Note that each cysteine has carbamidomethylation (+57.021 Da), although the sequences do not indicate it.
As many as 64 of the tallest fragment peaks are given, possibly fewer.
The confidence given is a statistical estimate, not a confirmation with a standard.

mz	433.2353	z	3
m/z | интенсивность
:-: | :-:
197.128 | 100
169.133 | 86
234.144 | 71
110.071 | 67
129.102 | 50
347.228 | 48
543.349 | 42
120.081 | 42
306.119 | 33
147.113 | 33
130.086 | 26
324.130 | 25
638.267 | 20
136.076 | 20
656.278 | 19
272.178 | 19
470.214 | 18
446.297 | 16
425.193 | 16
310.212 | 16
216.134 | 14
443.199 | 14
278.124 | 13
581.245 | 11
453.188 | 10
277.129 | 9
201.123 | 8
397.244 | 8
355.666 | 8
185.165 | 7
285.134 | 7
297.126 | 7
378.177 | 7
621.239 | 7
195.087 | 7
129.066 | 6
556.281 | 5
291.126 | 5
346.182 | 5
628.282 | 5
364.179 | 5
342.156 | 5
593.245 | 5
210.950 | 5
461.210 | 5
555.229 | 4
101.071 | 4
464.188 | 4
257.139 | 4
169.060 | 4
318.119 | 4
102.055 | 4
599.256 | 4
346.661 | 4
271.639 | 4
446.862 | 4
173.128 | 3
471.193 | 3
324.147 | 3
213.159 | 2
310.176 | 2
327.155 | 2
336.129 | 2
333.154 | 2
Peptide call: EGHFQGVPVISK (0.99)
PTMs: none | Elemental formula: C59H92N16O17 | Mass error: +1.1 ppm | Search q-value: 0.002 | Source protein: Inter-alpha-trypsin inhibitor heavy chain H2 (Itih2, Q61703) | Residues: 231-242 | Specificity: one end was not made by the enzyme | Residues whose order the peaks leave open: E1-H3
Assigned peaks: 101.071 imm(Q) | 102.055 a1 | 110.071 imm(H) | 120.081 imm(F) | 129.102 y1-H2O | 130.086 y1-NH3 | 147.113 y1 | 169.060 b2-H2O | 169.133 int. VP-CO | 173.128 int. IS-CO | 185.165 int. VI-CO | 195.087 int. GH | 197.128 int. VP | 201.123 int. IS | 213.159 int. VI | 216.134 y2-H2O | 234.144 y2 | 257.139 int. HF-CO | 272.178 y5++ | 285.134 int. HF | 291.126 b5-H2O++ | 306.119 b3-H2O | 310.212 int. PVI | 324.130 b3 | 333.154 int. FQG | 342.156 int. GHF | 347.228 y3 | 378.177 b7++ | 397.244 int. PVIS | 443.199 a4 | 446.297 y4 | 453.188 b4-H2O | 470.214 int. GHFQ | 471.193 b4 | 543.349 y5 | 581.245 b5-H2O | 599.256 b5 | 628.282 a6 | 638.267 b6-H2O | 656.278 b6

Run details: The analysed material came from Mus musculus. Experimental condition: strain: CD1; material: plasma; extract: heparin-bound fraction; health: normal pancreas. The proteins had been digested by trypsin. Instrument used: Q Exactive.